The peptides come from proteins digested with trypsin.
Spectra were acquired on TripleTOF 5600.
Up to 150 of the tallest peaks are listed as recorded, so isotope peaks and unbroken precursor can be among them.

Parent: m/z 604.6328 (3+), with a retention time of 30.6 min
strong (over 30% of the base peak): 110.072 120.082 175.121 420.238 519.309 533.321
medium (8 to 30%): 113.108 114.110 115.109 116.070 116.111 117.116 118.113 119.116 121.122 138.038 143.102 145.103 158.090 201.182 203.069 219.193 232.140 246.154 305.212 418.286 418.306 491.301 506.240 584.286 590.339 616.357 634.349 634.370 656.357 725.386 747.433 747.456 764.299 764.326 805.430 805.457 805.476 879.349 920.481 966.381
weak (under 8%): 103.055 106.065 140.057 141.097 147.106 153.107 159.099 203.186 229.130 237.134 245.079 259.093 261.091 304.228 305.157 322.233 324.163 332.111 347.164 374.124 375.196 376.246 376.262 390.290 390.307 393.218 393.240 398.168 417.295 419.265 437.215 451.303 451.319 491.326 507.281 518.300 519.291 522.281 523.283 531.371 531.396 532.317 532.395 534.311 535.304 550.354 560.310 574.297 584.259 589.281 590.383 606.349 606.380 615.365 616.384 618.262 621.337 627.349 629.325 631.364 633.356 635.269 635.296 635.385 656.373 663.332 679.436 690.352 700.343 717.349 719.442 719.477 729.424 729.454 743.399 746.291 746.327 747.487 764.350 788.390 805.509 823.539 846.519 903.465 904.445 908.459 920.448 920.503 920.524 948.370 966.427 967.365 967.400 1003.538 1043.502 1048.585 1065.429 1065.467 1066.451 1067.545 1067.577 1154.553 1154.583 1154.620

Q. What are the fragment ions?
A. 113.11 = reporter, 114.11 = reporter, 115.11 = reporter, 116.11 = reporter, 117.12 = reporter, 118.11 = reporter, 119.12 = reporter, 121.12 = reporter, 158.09 = y_1-NH3, 175.12 = y_1, 229.13 = y_2-NH3, 246.15 = y_2, 305.21 = whole tag, 332.11 = internal-SDE, 375.20 = y_3, 390.31 = a_1, 506.24 = y_4, 533.32 = b_2, 606.38 = a_3, 616.36 = b_3-H2O, 618.26 = y_5-NH3, 634.37 = b_3, 635.27 = y_5, 729.45 = b_4-H2O, 746.33 = y_6-H2O, 747.46 = b_4, 764.33 = y_6, 846.52 = b_5, 879.35 = y_7, 948.37 = y_8-H2O, 966.38 = y_8, 1048.59 = b_7, 1065.47 = y_9

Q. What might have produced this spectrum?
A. (+304.21)-IDTLVSDEEMEAR
Confidence in the match: 0.98